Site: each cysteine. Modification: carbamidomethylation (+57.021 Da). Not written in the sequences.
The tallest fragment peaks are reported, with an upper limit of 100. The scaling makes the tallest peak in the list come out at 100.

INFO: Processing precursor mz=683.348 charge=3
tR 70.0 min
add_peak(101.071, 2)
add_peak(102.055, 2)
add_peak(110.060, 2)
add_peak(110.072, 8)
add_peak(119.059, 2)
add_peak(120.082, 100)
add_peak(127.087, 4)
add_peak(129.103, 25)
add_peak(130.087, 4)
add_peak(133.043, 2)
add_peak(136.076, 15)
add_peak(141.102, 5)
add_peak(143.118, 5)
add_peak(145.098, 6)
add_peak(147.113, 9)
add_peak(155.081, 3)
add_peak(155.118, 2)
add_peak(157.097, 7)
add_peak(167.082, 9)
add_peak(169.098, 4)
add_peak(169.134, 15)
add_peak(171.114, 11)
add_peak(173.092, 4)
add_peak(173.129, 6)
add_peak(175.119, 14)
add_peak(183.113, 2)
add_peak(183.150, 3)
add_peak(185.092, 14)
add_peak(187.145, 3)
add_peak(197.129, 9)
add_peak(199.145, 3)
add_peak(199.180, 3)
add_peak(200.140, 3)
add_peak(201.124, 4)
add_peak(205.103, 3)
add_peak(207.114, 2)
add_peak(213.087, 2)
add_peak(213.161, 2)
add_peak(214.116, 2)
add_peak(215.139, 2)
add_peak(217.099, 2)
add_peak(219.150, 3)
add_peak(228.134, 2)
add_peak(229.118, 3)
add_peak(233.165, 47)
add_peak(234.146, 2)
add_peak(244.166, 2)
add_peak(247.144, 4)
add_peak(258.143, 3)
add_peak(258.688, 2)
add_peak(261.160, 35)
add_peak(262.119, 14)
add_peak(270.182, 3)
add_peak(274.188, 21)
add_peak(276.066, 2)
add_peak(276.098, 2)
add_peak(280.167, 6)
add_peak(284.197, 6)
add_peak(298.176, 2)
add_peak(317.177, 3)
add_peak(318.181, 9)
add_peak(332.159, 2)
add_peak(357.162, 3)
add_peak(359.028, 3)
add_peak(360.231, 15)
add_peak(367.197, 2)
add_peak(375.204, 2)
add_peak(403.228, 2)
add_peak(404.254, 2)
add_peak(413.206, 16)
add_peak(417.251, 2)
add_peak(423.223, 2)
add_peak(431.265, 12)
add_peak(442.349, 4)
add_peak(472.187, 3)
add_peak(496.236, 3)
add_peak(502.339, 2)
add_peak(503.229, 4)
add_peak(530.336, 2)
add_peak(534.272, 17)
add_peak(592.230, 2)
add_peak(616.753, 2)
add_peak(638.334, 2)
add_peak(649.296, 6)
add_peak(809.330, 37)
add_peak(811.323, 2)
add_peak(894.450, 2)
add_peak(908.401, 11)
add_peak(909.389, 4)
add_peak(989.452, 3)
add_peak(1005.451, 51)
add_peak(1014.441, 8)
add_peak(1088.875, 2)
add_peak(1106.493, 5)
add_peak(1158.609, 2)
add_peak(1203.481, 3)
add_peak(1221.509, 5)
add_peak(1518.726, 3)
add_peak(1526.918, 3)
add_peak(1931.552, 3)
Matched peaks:
175.119: y1
274.188: y2
403.228: y3
534.272: y4
649.296: y5
809.330: y6
908.401: y7
1005.451: y8
503.229: y8++
1106.493: y9
1221.509: y10
894.450: y16++
261.160: b2
360.231: b3
431.265: b4
530.336: b5
233.165: a2
502.339: a5
143.118: internal VA-CO
157.097: internal PS-CO
167.082: internal PS-H2O
169.134: internal VP-CO
171.114: internal VA
173.129: internal SL-CO
183.113: internal SL-H2O
185.092: internal PS
197.129: internal VP
201.124: internal SL
219.150: internal FV-CO
229.118: internal LD
247.144: internal FV
270.182: internal VAV
276.066: internal CD
280.167: internal PSL-H2O
298.176: internal PSL
318.181: internal FVA
357.162: internal PVC
413.206: internal PSLD
417.251: internal FVAV
472.187: internal PVCD
102.055: Imm-E
120.082: Imm-F
133.043: Imm-C(cam)
Hits:
#1 LFVAVPSLDTPVCDMEVR (99%)
Backbone bonds with an ion: 14 of 17
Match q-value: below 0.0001
Order not shown by the fragments: L1-F2, P6-L8

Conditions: Recorded for this sample: material: cell pellet. For digestion, trypsin was used. Analysis was carried out on Q Exactive.